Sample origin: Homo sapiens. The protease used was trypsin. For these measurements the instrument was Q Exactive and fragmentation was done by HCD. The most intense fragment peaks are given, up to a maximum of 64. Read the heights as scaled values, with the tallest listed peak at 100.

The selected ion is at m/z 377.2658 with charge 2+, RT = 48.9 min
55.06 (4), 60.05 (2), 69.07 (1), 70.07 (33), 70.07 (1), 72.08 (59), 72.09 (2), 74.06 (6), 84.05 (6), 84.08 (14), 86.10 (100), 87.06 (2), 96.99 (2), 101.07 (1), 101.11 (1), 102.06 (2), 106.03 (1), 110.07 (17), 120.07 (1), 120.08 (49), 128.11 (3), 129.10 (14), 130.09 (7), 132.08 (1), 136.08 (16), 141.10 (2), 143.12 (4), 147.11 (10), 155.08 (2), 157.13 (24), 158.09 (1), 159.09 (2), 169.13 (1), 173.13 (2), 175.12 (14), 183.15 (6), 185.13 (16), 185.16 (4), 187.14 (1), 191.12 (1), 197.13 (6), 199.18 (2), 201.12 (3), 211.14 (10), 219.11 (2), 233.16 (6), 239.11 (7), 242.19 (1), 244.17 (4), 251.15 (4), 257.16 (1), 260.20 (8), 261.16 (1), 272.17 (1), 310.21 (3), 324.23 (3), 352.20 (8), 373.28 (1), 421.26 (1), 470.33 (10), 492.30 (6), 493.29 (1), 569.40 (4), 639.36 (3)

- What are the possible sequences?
  ALVPLLK
Match probability: 98%

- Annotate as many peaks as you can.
  immonium L/I 86.10 | immonium V 72.08 | immonium P 70.07 | a2 157.13 | b2 185.13 | y1-H2O 129.10 | immonium K-NH3 84.08 | y1 147.11 | int PL 211.14 | y4 470.33 | y2 260.20 | y1-NH3 130.09 | int PL-CO 183.15 | int VP 197.13 | y5 569.40 | int LVP 310.21 | int PLL 324.23 | y3 373.28 | int VP-CO 169.13 | y2-H2O 242.19 | immonium K 101.11

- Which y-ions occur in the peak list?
  y1, y2, y3, y4 and y5.

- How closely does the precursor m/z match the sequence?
  The calculated m/z equals 377.2653; accordingly, the error equals +1.4 ppm.